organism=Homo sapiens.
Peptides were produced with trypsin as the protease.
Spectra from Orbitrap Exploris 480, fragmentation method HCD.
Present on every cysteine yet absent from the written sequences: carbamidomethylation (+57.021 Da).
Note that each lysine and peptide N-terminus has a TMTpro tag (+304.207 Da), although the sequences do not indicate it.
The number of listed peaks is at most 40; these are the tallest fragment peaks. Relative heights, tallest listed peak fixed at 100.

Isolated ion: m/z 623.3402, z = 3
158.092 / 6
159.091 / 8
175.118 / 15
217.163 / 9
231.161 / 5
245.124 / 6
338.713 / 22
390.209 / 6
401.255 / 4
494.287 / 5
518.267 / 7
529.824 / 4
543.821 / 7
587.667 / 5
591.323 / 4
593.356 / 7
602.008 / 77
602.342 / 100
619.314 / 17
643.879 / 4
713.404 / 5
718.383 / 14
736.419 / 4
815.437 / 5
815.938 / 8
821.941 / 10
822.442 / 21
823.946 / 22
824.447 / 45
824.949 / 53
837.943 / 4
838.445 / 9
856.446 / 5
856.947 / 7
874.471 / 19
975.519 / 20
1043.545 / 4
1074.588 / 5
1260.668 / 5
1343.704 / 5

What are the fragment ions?
175.118 -> y1 +R, 390.209 -> y4 +GAS, 518.267 -> y5 +Q, 619.314 -> y6 +T, 718.383 -> y7 +V, 874.471 -> y9 +GV, 975.519 -> y10 +T, 1074.588 -> y11 +V, 1260.668 -> y12 +W, 231.161 -> b1 2+ +R, 158.092 -> y1-NH3, 245.124 -> y2-NH3, 1343.704 -> y13-CH4SO, 591.323 -> b2-NH3, 838.445 -> b13-H2O 2+, 602.008 -> prec-CH4SO 3+, 159.091 -> imm W, 602.342 -> prec-CH4SO 3+ M+1

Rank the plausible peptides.
RM[Oxidation]WVTGVVTQGASR
How sure: near certain, 99%